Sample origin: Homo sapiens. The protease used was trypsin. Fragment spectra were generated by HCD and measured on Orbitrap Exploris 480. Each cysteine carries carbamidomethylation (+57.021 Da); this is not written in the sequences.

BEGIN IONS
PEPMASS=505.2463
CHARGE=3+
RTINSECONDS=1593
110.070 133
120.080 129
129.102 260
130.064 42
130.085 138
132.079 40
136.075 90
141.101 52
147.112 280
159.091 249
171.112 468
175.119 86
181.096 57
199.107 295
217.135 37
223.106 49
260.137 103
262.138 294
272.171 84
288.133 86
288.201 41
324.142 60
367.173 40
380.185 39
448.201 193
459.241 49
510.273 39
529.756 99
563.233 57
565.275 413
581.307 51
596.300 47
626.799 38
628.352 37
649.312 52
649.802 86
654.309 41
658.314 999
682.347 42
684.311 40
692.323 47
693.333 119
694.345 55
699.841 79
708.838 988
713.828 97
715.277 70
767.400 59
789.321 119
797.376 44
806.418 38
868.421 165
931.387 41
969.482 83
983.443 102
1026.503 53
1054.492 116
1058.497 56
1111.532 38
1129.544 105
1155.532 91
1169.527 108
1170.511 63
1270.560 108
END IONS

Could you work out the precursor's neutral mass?
It is 1512.717 Da, since (m/z − 1.00728) × 3 gives that value.

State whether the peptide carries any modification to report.
No modifications to list.

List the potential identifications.
* PTWALRPEDGEDK - almost certain, 99%

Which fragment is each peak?
658.314 is y11 2+, 708.838 is y12 2+, 171.112 is a2, 565.275 is y10 2+, 199.107 is b2, 262.138 is y2, 147.112 is y1, 129.102 is y1-H2O, 159.091 is immonium W, 448.201 is y4, 130.085 is y1-NH3, 789.321 is y7, 1129.544 is y10, 260.137 is int. TW-CO, 529.756 is y9 2+, 288.133 is int. TW, 649.802 is y11-NH3 2+, 181.096 is b2-H2O, 563.233 is y5, 1058.497 is y9, 649.312 is y11-H2O 2+, 684.311 is b12 2+, 367.173 is b3-H2O, 1111.532 is y10-H2O, 626.799 is b11 2+

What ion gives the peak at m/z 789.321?
At m/z 789.321: y7, corresponding to the last 7 residues (PEDGEDK), charge 1+.

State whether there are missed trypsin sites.
None present.

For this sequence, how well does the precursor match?
By calculation the m/z is 505.2476, which means an error of -2.5 ppm.